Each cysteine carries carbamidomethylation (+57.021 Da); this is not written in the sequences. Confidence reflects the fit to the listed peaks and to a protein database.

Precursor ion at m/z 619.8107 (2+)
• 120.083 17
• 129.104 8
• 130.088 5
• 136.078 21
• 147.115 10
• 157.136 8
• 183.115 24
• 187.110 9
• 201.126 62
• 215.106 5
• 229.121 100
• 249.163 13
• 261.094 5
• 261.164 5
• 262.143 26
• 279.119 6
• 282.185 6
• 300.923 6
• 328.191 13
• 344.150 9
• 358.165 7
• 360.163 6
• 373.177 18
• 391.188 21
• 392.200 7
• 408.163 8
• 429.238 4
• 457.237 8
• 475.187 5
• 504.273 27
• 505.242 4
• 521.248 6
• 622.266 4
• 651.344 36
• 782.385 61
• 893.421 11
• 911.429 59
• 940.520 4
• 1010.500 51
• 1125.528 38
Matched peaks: 147.115 = y(1) +K; 262.143 = y(2) +D; 391.188 = y(3) +E; 504.273 = y(4) +L; 651.344 = y(5) +F; 782.385 = y(6) +M; 911.429 = y(7) +E; 1010.500 = y(8) +V; 1125.528 = y(9) +D; 229.121 = b(2) +LD; 328.191 = b(3) +V; 457.237 = b(4) +E; 129.104 = y(1)-H2O; 130.088 = y(1)-NH3; 373.177 = y(3)-H2O; 893.421 = y(7)-H2O; 201.126 = a(2); 429.238 = a(4); 187.110 = internal DV-CO; 215.106 = internal DV; 261.094 = internal EM; 261.164 = internal FL; 279.119 = internal MF; 344.150 = internal DVE; 358.165 = internal LED; 360.163 = internal VEM; 408.163 = internal EMF; 521.248 = internal EMFL; 120.083 = imm F
Top candidate: LDVEMFLEDK
Chance of being right: 0.98
Other candidates: none close
Error: +13.6 ppm
Cleavages seen: 9 of 9
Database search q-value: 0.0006
Observed mass: 1237.607 Da
Cleavage: one end was not made by the enzyme

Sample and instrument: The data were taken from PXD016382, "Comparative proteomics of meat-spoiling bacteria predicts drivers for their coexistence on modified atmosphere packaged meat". Sample details: material: bacterial cells; medium: meat simulation medium; time: exponential growth phase. The proteins underwent trypsin digestion. The fragmentation method was HCD, and the measurements were made on Q Exactive HF-X.